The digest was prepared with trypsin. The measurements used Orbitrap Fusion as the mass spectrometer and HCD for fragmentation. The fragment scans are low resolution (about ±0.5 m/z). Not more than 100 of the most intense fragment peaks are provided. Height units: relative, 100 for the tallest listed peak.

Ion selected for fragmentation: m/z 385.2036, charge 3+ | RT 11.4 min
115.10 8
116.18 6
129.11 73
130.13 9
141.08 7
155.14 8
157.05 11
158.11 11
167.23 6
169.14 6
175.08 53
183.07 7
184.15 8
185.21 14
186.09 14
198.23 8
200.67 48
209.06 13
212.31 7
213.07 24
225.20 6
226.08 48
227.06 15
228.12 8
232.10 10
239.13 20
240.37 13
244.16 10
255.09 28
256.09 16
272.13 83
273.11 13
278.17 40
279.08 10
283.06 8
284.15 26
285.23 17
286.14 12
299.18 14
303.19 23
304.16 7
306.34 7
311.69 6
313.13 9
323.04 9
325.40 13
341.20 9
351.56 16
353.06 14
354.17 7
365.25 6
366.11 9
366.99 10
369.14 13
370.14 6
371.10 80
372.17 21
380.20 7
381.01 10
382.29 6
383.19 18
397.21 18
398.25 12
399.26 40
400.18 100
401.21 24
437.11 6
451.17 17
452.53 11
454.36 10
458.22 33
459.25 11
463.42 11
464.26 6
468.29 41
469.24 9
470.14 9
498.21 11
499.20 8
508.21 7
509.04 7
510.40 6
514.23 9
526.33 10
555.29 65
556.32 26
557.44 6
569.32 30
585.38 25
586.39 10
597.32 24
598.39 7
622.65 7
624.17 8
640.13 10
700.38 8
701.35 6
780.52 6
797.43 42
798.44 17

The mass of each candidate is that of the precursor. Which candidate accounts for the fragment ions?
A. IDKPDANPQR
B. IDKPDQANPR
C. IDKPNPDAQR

Best fit: A

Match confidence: 99%
Assignments: 175.08 (y1) | 200.67 (y3^2) | 303.19 (y2) | 311.69 (b6-H2O^2) | 382.29 (y3-H2O) | 383.19 (y3-NH3) | 399.26 (y7^2) | 400.18 (y3) | 401.21 (y3 isotope) | 454.36 (b4 or y8-H2O^2) | 463.42 (y8^2) | 514.23 (y4) | 569.32 (b5) | 585.38 (y5) | 586.39 (y5 isotope) | 700.38 (y6) | 797.43 (y7) | 798.44 (y7 isotope)